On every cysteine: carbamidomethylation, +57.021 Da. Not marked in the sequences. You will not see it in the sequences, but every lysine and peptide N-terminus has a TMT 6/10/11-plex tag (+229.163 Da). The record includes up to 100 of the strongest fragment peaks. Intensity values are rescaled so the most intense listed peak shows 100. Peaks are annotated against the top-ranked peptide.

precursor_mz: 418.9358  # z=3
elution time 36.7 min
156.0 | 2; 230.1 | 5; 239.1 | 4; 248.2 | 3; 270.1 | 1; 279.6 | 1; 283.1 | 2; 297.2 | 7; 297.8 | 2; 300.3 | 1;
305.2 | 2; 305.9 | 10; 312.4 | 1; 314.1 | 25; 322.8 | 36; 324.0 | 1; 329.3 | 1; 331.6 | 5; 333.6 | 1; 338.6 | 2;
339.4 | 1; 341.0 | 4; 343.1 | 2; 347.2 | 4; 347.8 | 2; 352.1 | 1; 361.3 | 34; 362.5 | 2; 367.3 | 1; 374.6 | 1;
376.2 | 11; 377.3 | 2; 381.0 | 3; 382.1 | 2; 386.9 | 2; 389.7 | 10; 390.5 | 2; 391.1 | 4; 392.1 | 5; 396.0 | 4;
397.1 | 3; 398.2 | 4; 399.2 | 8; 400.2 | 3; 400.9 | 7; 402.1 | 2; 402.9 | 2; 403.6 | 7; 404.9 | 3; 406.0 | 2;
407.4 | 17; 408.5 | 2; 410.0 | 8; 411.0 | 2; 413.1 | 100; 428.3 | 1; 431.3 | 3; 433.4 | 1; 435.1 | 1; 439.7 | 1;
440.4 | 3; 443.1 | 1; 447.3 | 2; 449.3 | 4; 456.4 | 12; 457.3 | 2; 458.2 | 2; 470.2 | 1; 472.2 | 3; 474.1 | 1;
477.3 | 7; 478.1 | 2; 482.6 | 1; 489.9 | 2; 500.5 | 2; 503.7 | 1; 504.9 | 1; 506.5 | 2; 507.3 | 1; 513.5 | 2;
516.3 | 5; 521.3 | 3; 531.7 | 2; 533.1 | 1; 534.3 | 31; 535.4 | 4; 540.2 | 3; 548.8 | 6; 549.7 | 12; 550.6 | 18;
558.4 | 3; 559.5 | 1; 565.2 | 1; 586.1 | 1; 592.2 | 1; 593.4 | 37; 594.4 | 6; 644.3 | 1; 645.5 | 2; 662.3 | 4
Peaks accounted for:
y(1) +K	376.2
y(2) +T	477.3
y(3) +G	534.3
y(4) +Q	662.3
b(2) +LI	456.4
b(3) +H	593.4
b(4)^2+ +Q	361.3
b(5)^2+ +G	389.7
y(3)-18	516.3
y(4)-18^2+	322.8
parent-18^3+	413.1
y(1) iso1	377.3
b(2) iso1	457.3
y(2) iso1	478.1
y(3) iso1	535.4
b(3) iso1	594.4
Sequences that fit:
1. LIHQGTK, very strong, 98%
Mods: only the fixed ones
Formula: C51[13C]8H101N13[15N]2O14
Explained intensity: 52%
Cleavages seen: 5 of 6
Cleavage: one end was not made by the enzyme
Order taken from the database: L1-I2

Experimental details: Organism: Homo sapiens. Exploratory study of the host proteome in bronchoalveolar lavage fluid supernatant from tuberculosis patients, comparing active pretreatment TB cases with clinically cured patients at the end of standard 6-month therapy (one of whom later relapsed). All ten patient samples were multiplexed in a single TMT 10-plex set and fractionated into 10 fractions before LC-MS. Conditions of this sample: material: bronchoalveolar lavage fluid supernatant; mixed groups: active TB pretreatment and end of treatment in one TMT set; extract: albumin and IgG depleted, C18 StageTip fractionated peptides; fraction: fraction 7. Proteolytic enzyme: trypsin. Recorded with CID fragmentation (instrument: Orbitrap Fusion Lumos). Expect fragment mass errors of up to 0.5 m/z.